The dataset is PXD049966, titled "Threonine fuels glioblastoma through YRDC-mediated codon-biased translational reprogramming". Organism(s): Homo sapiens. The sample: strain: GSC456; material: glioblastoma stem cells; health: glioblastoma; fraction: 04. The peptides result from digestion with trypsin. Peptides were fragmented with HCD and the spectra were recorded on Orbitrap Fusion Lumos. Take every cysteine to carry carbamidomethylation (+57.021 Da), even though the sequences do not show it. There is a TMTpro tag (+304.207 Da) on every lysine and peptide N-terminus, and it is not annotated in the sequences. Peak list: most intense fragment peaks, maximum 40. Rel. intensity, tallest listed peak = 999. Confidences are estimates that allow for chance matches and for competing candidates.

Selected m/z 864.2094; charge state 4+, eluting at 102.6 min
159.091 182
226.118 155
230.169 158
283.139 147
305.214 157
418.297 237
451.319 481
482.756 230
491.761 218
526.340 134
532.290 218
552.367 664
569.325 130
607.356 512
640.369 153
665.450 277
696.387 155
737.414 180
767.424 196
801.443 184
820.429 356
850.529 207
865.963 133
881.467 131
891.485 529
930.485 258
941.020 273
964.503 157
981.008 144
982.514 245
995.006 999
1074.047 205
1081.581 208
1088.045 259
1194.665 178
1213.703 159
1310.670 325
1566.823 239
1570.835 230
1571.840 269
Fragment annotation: y1 +K = 451.319; y2 +T = 552.367; y3 +L = 665.450; y5 +GQ = 850.529; y9²⁺ = 640.369; b2 +TY = 569.325; b5 +PKD = 1213.703; b5²⁺ = 607.356; b7²⁺ +PY = 737.414; b8²⁺ +Q = 801.443; b9²⁺ +E = 865.963; b10²⁺ +E = 930.485; b11²⁺ +E = 995.006; b12²⁺ +W = 1088.045; int. PQ = 226.118; int. PQG = 283.139; imm W = 159.091; cleaved tag = 305.214
First choice: TYPKDPYQEEEWPQGFGQLTK
Match probability: 99%
PTMs: only the fixed ones; Explained intensity: 51%; Cleavages seen: 12 of 20; From protein: Lysosomal acid phosphatase (ACP2, P11117); Protein positions: 50-70; Taxon: Homo sapiens; Observed mass: 3452.808 Da